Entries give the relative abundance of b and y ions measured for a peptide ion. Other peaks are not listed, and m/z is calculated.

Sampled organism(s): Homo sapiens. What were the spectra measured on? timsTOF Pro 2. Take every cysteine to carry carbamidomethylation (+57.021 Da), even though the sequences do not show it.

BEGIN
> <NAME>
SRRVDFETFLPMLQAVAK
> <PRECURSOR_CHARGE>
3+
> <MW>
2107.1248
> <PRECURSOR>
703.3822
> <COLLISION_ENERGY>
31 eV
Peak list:
    m=1494.802 i=302 <y13>
    m=1251.648 i=416 <b10>
    m=981.517 i=481 <b17++>
    m=945.998 i=826 <b16++>
    m=896.464 i=330 <b15++>
    m=860.946 i=416 <b14++>
    m=857.491 i=362 <y8>
    m=796.916 i=308 <b13++>
    m=740.374 i=880 <b12++>
    m=626.328 i=405 <b10++>
    m=569.786 i=578 <b9++>
    m=516.314 i=524 <y5>
    m=496.251 i=788 <b8++>
    m=445.728 i=999 <b7++>
    m=388.255 i=200 <y4>
    m=307.672 i=632 <b5++>
    m=218.150 i=454 <y2>
END

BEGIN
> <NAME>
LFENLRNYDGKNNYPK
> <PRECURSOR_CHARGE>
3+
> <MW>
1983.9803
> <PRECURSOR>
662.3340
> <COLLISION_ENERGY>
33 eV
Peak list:
    m=1464.723 i=220 <b12>
    m=1222.585 i=197 <b10>
    m=1212.564 i=242 <y10>
    m=1165.564 i=246 <b9>
    m=1050.537 i=282 <b8>
    m=936.455 i=681 <y15++>
    m=935.458 i=426 <y8>
    m=919.945 i=999 <b15++>
    m=887.473 i=417 <b7>
    m=871.418 i=309 <b14++>
    m=862.921 i=587 <y14++>
    m=820.431 i=327 <y7>
    m=798.400 i=869 <y13++>
    m=789.887 i=260 <b13++>
    m=773.430 i=318 <b6>
    m=763.410 i=354 <y6>
    m=741.378 i=574 <y12++>
    m=684.836 i=367 <y11++>
    m=675.844 i=582 <b11++>
    m=635.315 i=340 <y5>
    m=617.329 i=408 <b5>
    m=583.285 i=712 <b9++>
    m=549.764 i=627 <y9++>
    m=504.245 i=677 <b4>
    m=468.233 i=452 <y8++>
    m=410.719 i=909 <y7++>
    m=407.229 i=350 <y3>
    m=390.202 i=421 <b3>
    m=387.219 i=484 <b6++>
    m=382.208 i=403 <y6++>
    m=261.160 i=381 <b2>
    m=244.166 i=605 <y2>
END

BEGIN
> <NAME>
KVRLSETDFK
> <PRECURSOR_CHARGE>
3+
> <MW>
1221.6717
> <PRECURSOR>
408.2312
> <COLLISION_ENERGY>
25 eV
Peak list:
    m=929.505 i=269 <b8>
    m=839.415 i=462 <y7>
    m=814.478 i=229 <b7>
    m=726.330 i=286 <y6>
    m=713.430 i=352 <b6>
    m=639.298 i=167 <y5>
    m=547.796 i=999 <y9++>
    m=538.790 i=418 <b9++>
    m=510.256 i=638 <y4>
    m=498.261 i=515 <y8++>
    m=497.356 i=277 <b4>
    m=465.256 i=827 <b8++>
    m=409.208 i=348 <y3>
    m=384.272 i=282 <b3>
    m=294.181 i=757 <y2>
    m=192.640 i=40 <b3++>
END

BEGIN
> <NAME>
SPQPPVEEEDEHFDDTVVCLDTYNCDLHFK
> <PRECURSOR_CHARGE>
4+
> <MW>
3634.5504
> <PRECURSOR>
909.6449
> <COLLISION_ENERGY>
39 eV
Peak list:
    m=1684.746 i=491 <y13>
    m=1585.677 i=606 <y12>
    m=1425.647 i=581 <y11>
    m=1312.563 i=508 <y10>
    m=1270.542 i=901 <b22++>
    m=1220.018 i=508 <b21++>
    m=1197.536 i=483 <y9>
    m=1162.505 i=737 <b20++>
    m=1131.496 i=450 <y18++>
    m=1108.479 i=786 <b10>
    m=1105.963 i=639 <b19++>
    m=1096.488 i=483 <y8>
    m=1057.962 i=679 <y17++>
    m=1025.948 i=573 <b18++>
    m=976.413 i=606 <b17++>
    m=933.425 i=369 <y7>
    m=926.879 i=82 <b16++>
    m=864.410 i=221 <b8>
    m=842.877 i=761 <y13++>
    m=819.382 i=606 <y6>
    m=659.351 i=622 <y5>
    m=656.785 i=246 <y10++>
    m=606.325 i=434 <b6>
    m=548.748 i=598 <y8++>
    m=544.324 i=999 <y4>
    m=431.240 i=982 <y3>
    m=313.151 i=696 <b3>
    m=294.181 i=811 <y2>
END

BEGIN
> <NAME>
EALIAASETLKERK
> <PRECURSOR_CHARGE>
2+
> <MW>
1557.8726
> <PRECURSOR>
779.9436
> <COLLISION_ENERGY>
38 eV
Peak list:
    m=1358.800 i=426 <y12>
    m=1245.716 i=221 <y11>
    m=1132.632 i=737 <y10>
    m=1061.595 i=860 <y9>
    m=990.558 i=737 <y8>
    m=903.526 i=197 <y7>
    m=886.452 i=581 <b9>
    m=774.483 i=614 <y6>
    m=569.329 i=647 <b6>
    m=560.352 i=827 <y4>
    m=498.292 i=418 <b5>
    m=427.255 i=901 <b4>
    m=314.171 i=999 <b3>
END

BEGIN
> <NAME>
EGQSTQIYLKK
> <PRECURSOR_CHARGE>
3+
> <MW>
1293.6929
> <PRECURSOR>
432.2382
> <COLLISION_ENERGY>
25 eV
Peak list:
    m=1020.500 i=566 <b9>
    m=744.352 i=475 <b7>
    m=583.332 i=798 <y10++>
    m=551.355 i=822 <y4>
    m=388.292 i=463 <y3>
    m=276.181 i=999 <y4++>
    m=275.208 i=591 <y2>
END

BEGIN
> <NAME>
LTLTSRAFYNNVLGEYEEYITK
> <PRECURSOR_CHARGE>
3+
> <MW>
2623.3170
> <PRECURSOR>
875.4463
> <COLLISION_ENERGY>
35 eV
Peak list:
    m=1493.811 i=97 <b13>
    m=1380.727 i=188 <b12>
    m=1343.673 i=114 <y11>
    m=1281.659 i=42 <b11>
    m=1256.124 i=104 <y21++>
    m=1244.604 i=378 <y10>
    m=1239.613 i=199 <b21++>
    m=1205.600 i=87 <y20++>
    m=1167.616 i=78 <b10>
    m=1149.058 i=177 <y19++>
    m=1132.547 i=228 <b19++>
    m=1131.521 i=367 <y9>
    m=1098.534 i=266 <y18++>
    m=1074.499 i=80 <y8>
    m=1053.573 i=122 <b9>
    m=976.967 i=154 <y16++>
    m=945.456 i=281 <y7>
    m=921.973 i=232 <b16++>
    m=890.509 i=139 <b8>
    m=867.915 i=330 <y14++>
    m=840.441 i=226 <b15++>
    m=786.383 i=180 <y13++>
    m=782.393 i=120 <y6>
    m=775.920 i=205 <b14++>
    m=747.409 i=397 <b13++>
    m=743.441 i=99 <b7>
    m=729.362 i=268 <y12++>
    m=690.867 i=999 <b12++>
    m=672.404 i=177 <b6>
    m=672.340 i=209 <y11++>
    m=653.350 i=114 <y5>
    m=641.333 i=498 <b11++>
    m=622.806 i=224 <y10++>
    m=584.311 i=194 <b10++>
    m=566.264 i=232 <y9++>
    m=524.308 i=179 <y4>
    m=429.271 i=285 <b4>
    m=248.160 i=112 <y2>
END

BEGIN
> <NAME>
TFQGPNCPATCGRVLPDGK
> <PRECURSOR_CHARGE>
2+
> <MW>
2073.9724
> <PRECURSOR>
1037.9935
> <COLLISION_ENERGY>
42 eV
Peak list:
    m=1270.657 i=967 <y12>
    m=1102.567 i=719 <y10>
    m=1001.520 i=440 <y9>
    m=841.489 i=827 <y8>
    m=805.330 i=741 <b7>
    m=645.299 i=945 <b6>
    m=416.214 i=999 <y4>
END

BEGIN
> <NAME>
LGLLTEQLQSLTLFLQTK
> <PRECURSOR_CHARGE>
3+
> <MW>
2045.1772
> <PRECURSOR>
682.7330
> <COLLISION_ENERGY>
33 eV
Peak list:
    m=1410.820 i=306 <b13>
    m=1196.688 i=310 <b11>
    m=1178.678 i=454 <y10>
    m=1083.604 i=189 <b10>
    m=1050.619 i=639 <y9>
    m=996.572 i=59 <b9>
    m=963.587 i=382 <y8>
    m=938.543 i=472 <y16++>
    m=882.001 i=266 <y15++>
    m=868.514 i=396 <b8>
    m=850.503 i=999 <y7>
    m=825.459 i=567 <y14++>
    m=755.430 i=544 <b7>
    m=749.456 i=454 <y6>
    m=636.372 i=378 <y5>
    m=627.371 i=351 <b6>
    m=525.813 i=549 <y9++>
    m=489.303 i=477 <y4>
    m=425.755 i=495 <y7++>
    m=397.281 i=585 <b4>
    m=376.219 i=446 <y3>
    m=318.689 i=760 <y5++>
    m=284.197 i=580 <b3>
END